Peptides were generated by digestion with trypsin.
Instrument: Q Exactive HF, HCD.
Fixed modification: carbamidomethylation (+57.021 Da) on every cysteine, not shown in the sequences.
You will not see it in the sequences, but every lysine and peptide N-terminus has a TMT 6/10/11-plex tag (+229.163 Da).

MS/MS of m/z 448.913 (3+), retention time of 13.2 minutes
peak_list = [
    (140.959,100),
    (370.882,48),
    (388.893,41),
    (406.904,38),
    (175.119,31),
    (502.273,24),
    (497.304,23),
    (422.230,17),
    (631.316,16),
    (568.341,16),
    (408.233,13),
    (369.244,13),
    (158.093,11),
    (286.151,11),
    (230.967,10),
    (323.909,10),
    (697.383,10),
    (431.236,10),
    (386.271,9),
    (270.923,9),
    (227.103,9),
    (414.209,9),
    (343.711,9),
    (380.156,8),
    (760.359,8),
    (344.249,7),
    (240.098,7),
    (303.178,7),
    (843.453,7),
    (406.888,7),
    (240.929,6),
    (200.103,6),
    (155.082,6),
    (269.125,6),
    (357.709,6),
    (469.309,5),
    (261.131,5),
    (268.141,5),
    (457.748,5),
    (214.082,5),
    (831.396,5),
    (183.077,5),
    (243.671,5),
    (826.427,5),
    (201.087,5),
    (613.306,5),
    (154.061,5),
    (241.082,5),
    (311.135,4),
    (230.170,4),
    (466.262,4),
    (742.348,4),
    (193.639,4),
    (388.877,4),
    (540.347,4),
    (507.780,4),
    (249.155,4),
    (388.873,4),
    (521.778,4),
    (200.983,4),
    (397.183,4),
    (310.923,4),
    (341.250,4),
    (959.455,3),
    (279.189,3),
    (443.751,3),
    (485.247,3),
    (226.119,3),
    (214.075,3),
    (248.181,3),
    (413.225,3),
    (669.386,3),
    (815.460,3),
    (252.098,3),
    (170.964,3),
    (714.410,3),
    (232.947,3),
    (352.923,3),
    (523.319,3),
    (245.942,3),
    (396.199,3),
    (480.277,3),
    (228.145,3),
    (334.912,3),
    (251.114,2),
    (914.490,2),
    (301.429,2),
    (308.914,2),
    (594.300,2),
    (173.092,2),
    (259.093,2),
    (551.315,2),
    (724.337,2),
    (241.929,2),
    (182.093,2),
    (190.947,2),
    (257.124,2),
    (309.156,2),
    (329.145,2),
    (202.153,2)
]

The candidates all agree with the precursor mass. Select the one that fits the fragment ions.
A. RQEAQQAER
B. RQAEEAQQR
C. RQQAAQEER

Answer: B
Tally of matched b and y ions: 8 for A, 17 for B and 5 for C.

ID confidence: very high
Fragment assignments: y1 (175.119) | y2 (303.178) | y3 (431.236) | y4 (502.273) | y5 (631.316) | y6 (760.359) | y7 (831.396) | y8 (959.455) | b1 (386.271) | b1²⁺ (193.639) | b4 (714.410) | b4²⁺ (357.709) | b5 (843.453) | b5²⁺ (422.230) | b6 (914.490) | b6²⁺ (457.748) | b7²⁺ (521.778) | y1-NH3 (158.093) | y2-NH3 (286.151) | y3-NH3 (414.209) | y4-NH3 (485.247) | y5-H2O (613.306) | y6-H2O (742.348) | b2-NH3 (497.304) | b2-NH3²⁺ (249.155) | b3-NH3 (568.341) | b4-NH3 (697.383) | b5-NH3 (826.427) | b5-H2O²⁺ (413.225) | a5 (815.460) | int(QAE-H2O) (311.135) | int(QAE) (329.145) | intact tag (230.170)